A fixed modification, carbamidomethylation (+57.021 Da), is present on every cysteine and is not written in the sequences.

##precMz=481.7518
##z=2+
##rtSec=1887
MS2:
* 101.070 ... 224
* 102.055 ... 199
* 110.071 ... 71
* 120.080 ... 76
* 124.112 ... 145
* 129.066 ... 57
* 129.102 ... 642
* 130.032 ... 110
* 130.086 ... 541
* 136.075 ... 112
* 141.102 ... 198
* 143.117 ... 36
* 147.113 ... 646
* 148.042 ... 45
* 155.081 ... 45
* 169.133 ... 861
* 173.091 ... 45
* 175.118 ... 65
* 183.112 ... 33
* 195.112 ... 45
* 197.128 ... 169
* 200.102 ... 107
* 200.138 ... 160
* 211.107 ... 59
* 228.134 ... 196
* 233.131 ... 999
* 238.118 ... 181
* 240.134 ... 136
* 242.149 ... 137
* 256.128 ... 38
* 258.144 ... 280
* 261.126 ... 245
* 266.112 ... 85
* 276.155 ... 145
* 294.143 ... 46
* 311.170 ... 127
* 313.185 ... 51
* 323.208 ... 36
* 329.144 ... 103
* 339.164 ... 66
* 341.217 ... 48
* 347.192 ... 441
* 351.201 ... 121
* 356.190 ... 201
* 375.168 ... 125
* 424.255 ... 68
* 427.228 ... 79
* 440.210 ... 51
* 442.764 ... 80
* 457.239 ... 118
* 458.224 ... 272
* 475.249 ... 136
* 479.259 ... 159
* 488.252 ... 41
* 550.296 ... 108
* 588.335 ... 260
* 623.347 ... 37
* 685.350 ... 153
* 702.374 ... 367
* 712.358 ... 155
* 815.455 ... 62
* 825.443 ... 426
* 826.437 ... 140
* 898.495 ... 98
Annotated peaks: a_2 = 233.131; y_1 = 147.113; y_1-H2O = 129.102; y_1-NH3 = 130.086; y_3 = 347.192; y_6 = 702.374; y_2-H2O = 258.144; y_4-NH3 = 458.224; y_5 = 588.335; b_2 = 261.126; Imm-Q = 101.070; internal-NLQ = 356.190; Imm-E = 102.055; internal-LN = 228.134; b_2-CH4SO = 197.128; internal-LN-CO = 200.138; y_6-NH3 = 685.350; y_2 = 276.155; internal-LQ = 242.149; y_4 = 475.249; b_3-CH4SO = 311.170; b_3 = 375.168; y_4-H2O = 457.239; internal-QA = 200.102; internal-QAE = 329.144; internal-NLQA = 427.228; b_4-CH4SO = 424.255; y_7 = 815.455; internal-LQA = 313.185; internal-LNL = 341.217; b_4 = 488.252; b_6-CH4SO = 623.347
Candidate peptides:
  M(ox)LNLQAEK: almost certain, 99%
Elemental formula: C40H71N11O14S
Calculated mass: 961.4903 Da
Error: -1.3 ppm
Bonds covered: 7 of 7
Neutral mass: 961.489 Da
Residues whose order the peaks leave open: none

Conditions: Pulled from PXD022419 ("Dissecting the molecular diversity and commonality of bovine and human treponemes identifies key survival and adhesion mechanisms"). Sample conditions: material: cell pellet. The digesting enzyme was trypsin. The instrument used was Q Exactive.